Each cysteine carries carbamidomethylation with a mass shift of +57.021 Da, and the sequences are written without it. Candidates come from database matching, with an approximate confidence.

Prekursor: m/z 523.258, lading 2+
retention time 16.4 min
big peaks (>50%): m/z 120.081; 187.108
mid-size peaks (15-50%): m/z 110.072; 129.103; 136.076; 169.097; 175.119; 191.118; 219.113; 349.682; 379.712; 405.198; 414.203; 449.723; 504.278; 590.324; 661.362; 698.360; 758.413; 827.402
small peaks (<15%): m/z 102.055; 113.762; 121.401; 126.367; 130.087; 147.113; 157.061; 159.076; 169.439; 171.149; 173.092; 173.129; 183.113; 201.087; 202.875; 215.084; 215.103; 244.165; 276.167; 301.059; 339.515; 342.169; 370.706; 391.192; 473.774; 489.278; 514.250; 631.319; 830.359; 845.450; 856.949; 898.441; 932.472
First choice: FAEGHLSER, 0.99
Molecular formula: C45H68N14O15
Theoretical neutral mass: 1044.4989 Da
Intensity explained: 51%
Bonds covered: 6 of 8
Protein: Sensor histidine kinase MtrB (mtrB, P9WGK9)
Precursor neutral mass: 1044.501 Da
Stretches of unproven order: G4-H5, S7-E8
Peaks accounted for: 102.055 is Imm-E, 110.072 is Imm-H, 120.081 is Imm-F, 173.092 is internal-AE-CO, 175.119 is y1, 191.118 is a2, 201.087 is internal-AE, 219.113 is b2, 349.682 is y6(2+), 391.192 is y3, 405.198 is y7-H2O(2+), 414.203 is y7(2+), 449.723 is y8(2+), 504.278 is y4, 514.250 is parent-H2O(2+), 698.360 is y6, 827.402 is y7, 898.441 is y8

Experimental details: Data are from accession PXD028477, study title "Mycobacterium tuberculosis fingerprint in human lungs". Species listed for the study: Homo sapiens and Mycobacterium tuberculosis H37Rv. Experimental condition: material: exhaled breath condensate; extract: total protein, trypsin digest. The protein sample was treated with trypsin for digestion. For these measurements the instrument was Q Exactive HF-X.